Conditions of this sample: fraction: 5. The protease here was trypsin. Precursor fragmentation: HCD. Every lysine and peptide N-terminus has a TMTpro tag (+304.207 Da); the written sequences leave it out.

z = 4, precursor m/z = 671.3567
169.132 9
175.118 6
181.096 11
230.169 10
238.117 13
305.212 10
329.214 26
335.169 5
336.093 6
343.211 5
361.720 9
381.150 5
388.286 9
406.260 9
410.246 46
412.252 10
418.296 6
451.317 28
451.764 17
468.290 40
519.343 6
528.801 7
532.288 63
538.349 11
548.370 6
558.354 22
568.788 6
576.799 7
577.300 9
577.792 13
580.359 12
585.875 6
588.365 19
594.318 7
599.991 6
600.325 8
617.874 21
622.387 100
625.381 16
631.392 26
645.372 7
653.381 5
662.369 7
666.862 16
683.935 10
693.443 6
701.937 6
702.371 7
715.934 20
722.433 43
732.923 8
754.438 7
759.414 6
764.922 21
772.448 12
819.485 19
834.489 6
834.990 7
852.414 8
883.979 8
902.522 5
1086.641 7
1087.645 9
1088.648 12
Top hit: LAS(+79.97)PM(+15.99)KPVPGT(+79.97)PPSSK (prob. 95%)
Modified residues: phosphorylation on S3, oxidation on M5 and phosphorylation on T11 | Error: -4.1 ppm | Cleavages seen: 8 of 15 | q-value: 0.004 | Precursor neutral mass: 2681.398 Da | Order taken from the database: A2-K6, P7-V8, P9-T11
Fragment matches:
| m/z | ion |
|---|---|
| 451.317 | y1 |
| 538.349 | y2 |
| 625.381 | y3 |
| 722.433 | y4 |
| 361.720 | y4^2 |
| 819.485 | y5 |
| 410.246 | y5^2 |
| 577.792 | y8^2 |
| 418.296 | b1 |
| 666.862 | b6^2 |
| 764.922 | b8^2 |
| 902.522 | y6-98 |
| 451.764 | y6-98^2 |
| 528.801 | y8-98^2 |
| 568.788 | y8-18^2 |
| 558.354 | b3-98 |
| 617.874 | b6-98^2 |
| 715.934 | b8-98^2 |
| 336.093 | internal AS(+79.97)P |
| 305.212 | tag ion |